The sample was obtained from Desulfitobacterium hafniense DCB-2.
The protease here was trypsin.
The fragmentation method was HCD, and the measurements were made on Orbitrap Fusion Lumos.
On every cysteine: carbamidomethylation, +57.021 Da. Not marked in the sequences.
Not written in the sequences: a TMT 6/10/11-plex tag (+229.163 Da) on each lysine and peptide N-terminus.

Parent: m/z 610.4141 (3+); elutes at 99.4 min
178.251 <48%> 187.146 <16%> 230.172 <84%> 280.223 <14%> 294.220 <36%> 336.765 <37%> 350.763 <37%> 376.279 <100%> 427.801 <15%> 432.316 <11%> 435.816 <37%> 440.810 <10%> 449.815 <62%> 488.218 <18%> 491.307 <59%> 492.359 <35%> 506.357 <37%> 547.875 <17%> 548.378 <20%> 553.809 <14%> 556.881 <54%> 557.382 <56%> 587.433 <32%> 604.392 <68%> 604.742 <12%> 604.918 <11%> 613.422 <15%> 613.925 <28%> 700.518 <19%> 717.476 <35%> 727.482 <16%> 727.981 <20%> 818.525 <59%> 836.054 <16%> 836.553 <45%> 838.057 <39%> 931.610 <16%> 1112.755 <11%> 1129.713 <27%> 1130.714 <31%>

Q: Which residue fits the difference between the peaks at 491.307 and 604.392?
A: Subtraction gives 113.085, which matches the residue mass of leucine or isoleucine (L/I) (113.084).

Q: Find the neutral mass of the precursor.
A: 1828.220 Da, i.e. (m/z − 1.00728) × 3.

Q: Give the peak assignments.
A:
376.279: y1
491.307: y2
604.392: y3
717.476: y4
818.525: y5
931.610: y6
1129.713: y8
587.433: b1
294.220: b1(2+)
700.518: b2
350.763: b2(2+)
449.815: b4(2+)
506.357: b5(2+)
1112.755: b6
556.881: b6(2+)
613.422: b7(2+)
727.482: b9(2+)
440.810: b4-H2O(2+)
547.875: b6-H2O(2+)
604.742: prec-NH3(3+)
230.172: whole tag
548.378: b6-H2O(2+) M+1
557.382: b6(2+) M+1
727.981: b9(2+) M+1
1130.714: y8 M+1

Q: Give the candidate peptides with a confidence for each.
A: {"KLPTITLLN(+0.98)K": "99%"}

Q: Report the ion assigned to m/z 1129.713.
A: The ion at m/z 1129.713 is y8, corresponding to the last 8 residues (PTITLLNK), charge 1+.